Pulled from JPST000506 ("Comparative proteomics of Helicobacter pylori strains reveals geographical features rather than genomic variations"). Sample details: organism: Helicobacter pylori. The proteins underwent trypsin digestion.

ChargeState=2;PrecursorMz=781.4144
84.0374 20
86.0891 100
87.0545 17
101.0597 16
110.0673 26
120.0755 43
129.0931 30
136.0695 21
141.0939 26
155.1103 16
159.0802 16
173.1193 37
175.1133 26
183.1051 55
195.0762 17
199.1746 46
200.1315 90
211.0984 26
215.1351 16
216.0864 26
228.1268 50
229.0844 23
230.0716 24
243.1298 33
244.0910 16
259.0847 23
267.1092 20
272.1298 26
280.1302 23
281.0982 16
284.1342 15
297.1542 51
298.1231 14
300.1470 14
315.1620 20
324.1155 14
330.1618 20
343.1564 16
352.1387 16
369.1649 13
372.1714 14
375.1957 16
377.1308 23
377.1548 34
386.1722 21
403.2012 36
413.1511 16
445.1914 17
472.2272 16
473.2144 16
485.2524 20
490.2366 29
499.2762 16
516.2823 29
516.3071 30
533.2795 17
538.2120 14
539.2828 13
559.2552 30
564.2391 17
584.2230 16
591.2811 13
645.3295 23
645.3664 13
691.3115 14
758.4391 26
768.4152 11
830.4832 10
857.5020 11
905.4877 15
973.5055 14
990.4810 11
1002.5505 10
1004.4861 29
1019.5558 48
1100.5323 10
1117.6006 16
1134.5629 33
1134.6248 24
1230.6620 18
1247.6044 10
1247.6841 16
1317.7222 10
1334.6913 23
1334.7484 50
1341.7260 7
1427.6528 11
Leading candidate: NISIDNFLEINNR (low); or NISLDNFLEINNR (low)
The sequence fits with Ile and with Leu.
Peaks accounted for (top candidate): 200.1315 a2, 297.1542 b3-H2O, 228.1268 b2, 1019.5558 y8, 403.2012 y3, 1134.5629 y9, 559.2552 y9-NH3^2, 516.2823 y4, 211.0984 b2-NH3, 175.1133 y1, 272.1298 y2-NH3, 758.4391 y6, 1334.6913 y11, 645.3295 y5, 386.1722 y3-NH3, 315.1620 b3, 87.0545 a1, 343.1564 internal IDN, 375.1957 internal NFL, 499.2762 y4-NH3, 905.4877 y7, 1247.6044 y10